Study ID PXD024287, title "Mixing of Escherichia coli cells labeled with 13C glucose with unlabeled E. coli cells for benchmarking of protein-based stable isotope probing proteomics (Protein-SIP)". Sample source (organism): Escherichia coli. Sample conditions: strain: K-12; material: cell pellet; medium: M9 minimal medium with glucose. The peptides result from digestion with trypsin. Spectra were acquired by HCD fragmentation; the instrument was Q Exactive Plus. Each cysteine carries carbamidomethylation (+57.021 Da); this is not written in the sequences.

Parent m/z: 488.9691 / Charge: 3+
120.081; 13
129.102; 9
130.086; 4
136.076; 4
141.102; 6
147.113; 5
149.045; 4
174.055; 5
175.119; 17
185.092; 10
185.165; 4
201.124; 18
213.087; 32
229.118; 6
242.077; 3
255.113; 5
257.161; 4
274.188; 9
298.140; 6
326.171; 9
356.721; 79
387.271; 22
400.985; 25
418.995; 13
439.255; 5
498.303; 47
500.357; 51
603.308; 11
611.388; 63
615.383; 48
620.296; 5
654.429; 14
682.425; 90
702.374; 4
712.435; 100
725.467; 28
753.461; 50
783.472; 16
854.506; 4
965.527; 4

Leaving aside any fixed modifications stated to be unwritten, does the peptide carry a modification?
No, nothing to report.

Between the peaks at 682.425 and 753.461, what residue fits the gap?
Spacing 71.036 -> alanine (A), residue mass 71.037.

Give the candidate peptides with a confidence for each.
RLLDLAAPDIIVR, 99%

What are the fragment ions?
| m/z | ion |
|---|---|
| 175.119 | y_1 |
| 274.188 | y_2 |
| 387.271 | y_3 |
| 500.357 | y_4 |
| 615.383 | y_5 |
| 712.435 | y_6 |
| 356.721 | y_6++ |
| 783.472 | y_7 |
| 854.506 | y_8 |
| 498.303 | b_4 |
| 611.388 | b_5 |
| 682.425 | b_6 |
| 753.461 | b_7 |
| 257.161 | y_2-NH3 |
| 654.429 | a_6 |
| 725.467 | a_7 |
| 185.092 | PD-CO internal |
| 201.124 | LD-CO internal |
| 213.087 | PD internal |
| 229.118 | LD internal |
| 326.171 | PDI internal |
| 439.255 | PDII internal |

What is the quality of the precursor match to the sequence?
Theoretical m/z 488.9681; mass error +2.1 ppm.